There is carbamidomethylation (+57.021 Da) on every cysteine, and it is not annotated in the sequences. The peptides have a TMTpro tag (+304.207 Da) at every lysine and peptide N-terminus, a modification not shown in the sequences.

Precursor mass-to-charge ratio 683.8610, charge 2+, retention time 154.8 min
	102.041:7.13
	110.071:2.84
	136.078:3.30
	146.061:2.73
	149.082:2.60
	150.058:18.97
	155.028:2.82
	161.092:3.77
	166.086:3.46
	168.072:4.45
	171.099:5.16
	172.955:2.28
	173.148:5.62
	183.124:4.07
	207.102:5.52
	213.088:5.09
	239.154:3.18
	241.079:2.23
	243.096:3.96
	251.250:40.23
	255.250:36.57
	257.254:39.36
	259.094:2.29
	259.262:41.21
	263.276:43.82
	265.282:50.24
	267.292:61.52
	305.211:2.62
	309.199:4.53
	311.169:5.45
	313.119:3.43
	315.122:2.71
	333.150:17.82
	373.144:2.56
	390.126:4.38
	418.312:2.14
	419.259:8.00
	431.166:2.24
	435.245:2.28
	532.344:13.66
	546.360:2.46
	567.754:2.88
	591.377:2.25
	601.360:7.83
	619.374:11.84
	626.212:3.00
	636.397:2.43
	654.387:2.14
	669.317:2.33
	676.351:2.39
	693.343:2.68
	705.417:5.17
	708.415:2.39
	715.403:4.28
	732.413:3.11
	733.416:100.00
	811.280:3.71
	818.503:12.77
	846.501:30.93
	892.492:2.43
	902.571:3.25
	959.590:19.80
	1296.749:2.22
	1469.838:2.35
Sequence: GGISNILEEM (confidence 99%)
Precursor error: -4.4 ppm
Cleavages seen: 7 of 9
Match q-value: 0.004
Measured neutral mass: 1365.707 Da
Specificity: one end was not made by the enzyme
Order not fixed by the main ion series: G1-G2
Peak labels:
	102.041:7.13 <none>
	110.071:2.84 <none>
	136.078:3.30 <none>
	146.061:2.73 <none>
	149.082:2.60 <none>
	150.058:18.97 <y1>
	155.028:2.82 <none>
	161.092:3.77 <none>
	166.086:3.46 <none>
	168.072:4.45 <none>
	171.099:5.16 <none>
	172.955:2.28 <none>
	173.148:5.62 <none>
	183.124:4.07 <none>
	207.102:5.52 <none>
	213.088:5.09 <none>
	239.154:3.18 <none>
	241.079:2.23 <none>
	243.096:3.96 <none>
	251.250:40.23 <none>
	255.250:36.57 <none>
	257.254:39.36 <none>
	259.094:2.29 <none>
	259.262:41.21 <none>
	263.276:43.82 <none>
	265.282:50.24 <none>
	267.292:61.52 <none>
	305.211:2.62 <none>
	309.199:4.53 <none>
	311.169:5.45 <none>
	313.119:3.43 <none>
	315.122:2.71 <none>
	333.150:17.82 <none>
	373.144:2.56 <none>
	390.126:4.38 <y3-H2O>
	418.312:2.14 <none>
	419.259:8.00 <b2>
	431.166:2.24 <none>
	435.245:2.28 <none>
	532.344:13.66 <b3>
	546.360:2.46 <none>
	567.754:2.88 <none>
	591.377:2.25 <a4>
	601.360:7.83 <b4-H2O>
	619.374:11.84 <b4>
	626.212:3.00 <none>
	636.397:2.43 <none>
	654.387:2.14 <none>
	669.317:2.33 <none>
	676.351:2.39 <none>
	693.343:2.68 <none>
	705.417:5.17 <a5>
	708.415:2.39 <none>
	715.403:4.28 <b5-H2O>
	732.413:3.11 <none>
	733.416:100.00 <b5>
	811.280:3.71 <none>
	818.503:12.77 <a6>
	846.501:30.93 <b6>
	892.492:2.43 <none>
	902.571:3.25 <none>
	959.590:19.80 <b7>
	1296.749:2.22 <none>
	1469.838:2.35 <none>

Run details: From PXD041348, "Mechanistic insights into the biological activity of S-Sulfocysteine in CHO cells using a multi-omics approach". The sample was sourced from Cricetulus griseus. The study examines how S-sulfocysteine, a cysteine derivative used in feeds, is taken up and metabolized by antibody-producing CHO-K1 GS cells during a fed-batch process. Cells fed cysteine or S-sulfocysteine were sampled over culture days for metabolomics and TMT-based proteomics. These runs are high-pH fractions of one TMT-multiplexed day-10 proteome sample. The sample: run type: fraction series; strain: CHO-K1 GS; material: cells; extract: tryptic peptides, high pH reversed-phase fraction; fraction: fraction 2. The protease used was trypsin. Instrument used: timsTOF Pro.